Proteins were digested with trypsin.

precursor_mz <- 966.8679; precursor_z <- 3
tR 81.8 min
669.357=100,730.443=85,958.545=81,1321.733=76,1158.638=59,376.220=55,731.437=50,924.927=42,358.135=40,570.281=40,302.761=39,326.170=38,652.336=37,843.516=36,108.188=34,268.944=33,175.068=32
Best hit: IVDNQVPDLLANSVVYSLDLGALLAGTK
Certainty: probable
Monoisotopic mass: 2897.5750 Da
Intensity explained: 67%
Backbone bonds with an ion: 7 of 27
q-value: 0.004
Precursor neutral mass: 2897.582 Da
Order not shown by the fragments: I1-Q5, P7-V15, Y16-L18, G21-L24, A25-K28
What each peak is:
mz,ion
326.170,int PDL
358.135,int DNQ
376.220,y4
570.281,b5
652.336,b6-NH3
669.357,b6
730.443,y8
843.516,y9
958.545,y10
1321.733,y13